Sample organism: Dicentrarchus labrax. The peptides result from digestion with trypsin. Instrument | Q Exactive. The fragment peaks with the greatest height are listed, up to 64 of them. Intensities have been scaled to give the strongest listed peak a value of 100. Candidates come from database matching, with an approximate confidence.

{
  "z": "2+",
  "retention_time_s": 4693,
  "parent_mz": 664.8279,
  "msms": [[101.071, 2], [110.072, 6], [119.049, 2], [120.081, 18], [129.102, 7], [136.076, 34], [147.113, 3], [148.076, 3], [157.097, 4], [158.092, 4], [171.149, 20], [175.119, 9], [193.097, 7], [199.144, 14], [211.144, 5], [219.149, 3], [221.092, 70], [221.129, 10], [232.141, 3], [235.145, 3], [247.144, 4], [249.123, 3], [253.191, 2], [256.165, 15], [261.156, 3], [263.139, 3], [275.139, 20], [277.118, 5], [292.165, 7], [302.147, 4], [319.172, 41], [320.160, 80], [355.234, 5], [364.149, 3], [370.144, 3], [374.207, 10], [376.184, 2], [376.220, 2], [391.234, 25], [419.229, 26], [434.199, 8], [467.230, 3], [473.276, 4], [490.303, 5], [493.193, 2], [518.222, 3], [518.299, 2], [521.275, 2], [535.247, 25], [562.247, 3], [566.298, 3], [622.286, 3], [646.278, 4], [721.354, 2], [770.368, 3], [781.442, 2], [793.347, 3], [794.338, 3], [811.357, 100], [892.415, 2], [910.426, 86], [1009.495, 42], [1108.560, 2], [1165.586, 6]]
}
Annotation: 175.119 y1+, 232.141 y2+, 319.172 y3+, 434.199 y4+, 535.247 y5+, 811.357 y7+, 910.426 y8+, 1009.495 y9+, 1108.560 y10+, 1165.586 y11+, 221.092 b2+, 320.160 b3+, 419.229 b4+, 518.299 b5+, 158.092 y1-NH3+, 518.222 y5-NH3+, 646.278 y6-H2O+, 793.347 y7-H2O+, 794.338 y7-NH3+, 892.415 y8-H2O+, 302.147 b3-H2O+, 193.097 a2+, 292.165 a3+, 391.234 a4+, 490.303 a5+, 129.102 GV-CO internal, 157.097 GV internal, 171.149 VV-CO internal, 199.144 VV internal, 219.149 VF-CO internal, 247.144 VF internal, 256.165 GVV internal, 277.118 FE internal, 355.234 GVVV internal, 376.184 VFE internal, 120.081 immonium F, 136.076 immonium Y
Likeliest peptide: YGVVVFETDSGR, 0.99
Modifications: none | Monoisotopic mass: 1327.6408 Da | Precursor mass error: +0.3 ppm | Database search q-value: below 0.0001 | From protein: mannose-1-phosphate guanylyltransferase (gmppb, A0A8C4GGE3) | Protein positions: 146-157 | Organism: Dicentrarchus labrax | Neutral mass: 1327.641 Da | Residues whose order the peaks leave open: F6-E7
Apparently also in the isolation window: TFDEIVMDTQK [z=2] - 147.113 y1+, 249.123 b2+, 364.149 b3+, 376.220 y3+, 493.193 b4+, 622.286 y5+, 721.354 y6+